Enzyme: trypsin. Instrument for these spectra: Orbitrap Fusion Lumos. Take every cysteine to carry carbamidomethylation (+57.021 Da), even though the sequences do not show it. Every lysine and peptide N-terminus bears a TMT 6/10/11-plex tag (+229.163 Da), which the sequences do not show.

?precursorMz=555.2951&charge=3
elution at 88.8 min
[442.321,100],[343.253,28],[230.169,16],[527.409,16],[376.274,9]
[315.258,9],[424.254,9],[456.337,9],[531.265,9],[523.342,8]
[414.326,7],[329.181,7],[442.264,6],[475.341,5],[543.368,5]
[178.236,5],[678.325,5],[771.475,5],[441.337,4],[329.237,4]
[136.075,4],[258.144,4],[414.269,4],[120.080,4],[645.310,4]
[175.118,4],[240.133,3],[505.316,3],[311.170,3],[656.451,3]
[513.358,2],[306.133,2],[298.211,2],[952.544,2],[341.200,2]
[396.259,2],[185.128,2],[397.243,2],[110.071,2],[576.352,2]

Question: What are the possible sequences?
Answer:
* VLTLDTM(ox)NPCVR (secure)

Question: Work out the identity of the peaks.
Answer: 175.118 y1+, 230.169 cleaved tag, 329.237 b1+, 414.326 a2+, 442.321 b2+, 531.265 y4+, 543.368 b3+, 645.310 y5+, 656.451 b4+, 771.475 b5+

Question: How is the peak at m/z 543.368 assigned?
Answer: m/z 543.368 is labelled b3+, which refers to the first 3 residues (VLT), charge 1+.

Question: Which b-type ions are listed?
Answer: b1, b2, b3, b4 and b5.

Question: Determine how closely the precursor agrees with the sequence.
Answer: The calculated m/z equals 555.2951; accordingly, the error equals -0.1 ppm.

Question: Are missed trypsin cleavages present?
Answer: Missed sites: 0.